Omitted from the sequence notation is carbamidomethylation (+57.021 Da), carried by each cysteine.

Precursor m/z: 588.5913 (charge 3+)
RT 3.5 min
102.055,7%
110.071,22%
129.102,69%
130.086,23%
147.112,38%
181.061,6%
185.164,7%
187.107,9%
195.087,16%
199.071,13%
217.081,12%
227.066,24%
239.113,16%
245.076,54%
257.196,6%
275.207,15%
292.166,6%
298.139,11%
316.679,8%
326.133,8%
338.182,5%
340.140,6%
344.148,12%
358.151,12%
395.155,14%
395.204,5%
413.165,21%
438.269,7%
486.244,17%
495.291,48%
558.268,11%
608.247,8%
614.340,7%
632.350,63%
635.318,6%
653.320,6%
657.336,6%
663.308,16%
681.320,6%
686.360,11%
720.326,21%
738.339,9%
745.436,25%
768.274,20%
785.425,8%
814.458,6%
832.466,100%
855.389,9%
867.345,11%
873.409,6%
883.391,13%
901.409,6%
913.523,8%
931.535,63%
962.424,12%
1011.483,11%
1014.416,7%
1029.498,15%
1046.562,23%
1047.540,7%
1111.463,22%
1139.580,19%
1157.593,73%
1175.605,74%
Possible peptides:
  THNGDKPFVCSECGR (confidence 90%)
Mods: only the fixed ones
Elemental formula: C71H110N24O25S2
Error: +0.3 ppm
Matched intensity: 9%
Assigned peaks: 1111.46 = y9, 110.07 = H immonium, 768.27 = y6, 239.11 = b2, 867.35 = y7, 608.25 = y5, 102.06 = E immonium, 1014.42 = y8

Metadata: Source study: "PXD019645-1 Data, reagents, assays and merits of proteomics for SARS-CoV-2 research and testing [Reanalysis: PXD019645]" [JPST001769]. enzyme=trypsin. Instrument: Orbitrap Fusion Lumos.